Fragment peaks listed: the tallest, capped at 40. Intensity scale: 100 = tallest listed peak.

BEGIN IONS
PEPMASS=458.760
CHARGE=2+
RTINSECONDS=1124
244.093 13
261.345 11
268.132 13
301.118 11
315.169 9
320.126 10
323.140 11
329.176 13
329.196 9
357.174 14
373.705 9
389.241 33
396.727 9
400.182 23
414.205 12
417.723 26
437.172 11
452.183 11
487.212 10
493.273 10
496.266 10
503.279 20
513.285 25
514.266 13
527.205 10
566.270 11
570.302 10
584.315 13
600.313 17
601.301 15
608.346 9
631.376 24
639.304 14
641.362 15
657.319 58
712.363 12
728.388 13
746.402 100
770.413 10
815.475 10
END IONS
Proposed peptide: GIDKNEIK
Reliability: 0.99
Elemental formula: C39H69N11O14
Calculated monoisotopic mass: 915.5025 Da
Explained intensity: 47%
Cleavages seen: 5 of 7
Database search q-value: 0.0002
Protein match: Elongation factor Tu (tuf, A0A5C6KNL7)
Location: 281-288
Neutral mass: 915.505 Da
Marked peaks: 244.093 -> internal-NE, 268.132 -> b3-H2O, 357.174 -> internal-NEI, 373.705 -> y6++, 389.241 -> y3, 487.212 -> internal-DKNE, 503.279 -> y4, 631.376 -> y5, 639.304 -> b6-H2O, 657.319 -> b6, 728.388 -> y6-H2O, 746.402 -> y6

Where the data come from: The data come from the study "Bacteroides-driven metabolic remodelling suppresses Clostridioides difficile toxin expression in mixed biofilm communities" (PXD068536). The sample was taken from Phocaeicola dorei CL02T00C15. The sample: strain: CL02T00C15; medium: SAB+ broth. Proteins were subjected to digestion with trypsin. Mass spectrometer used: timsTOF Pro.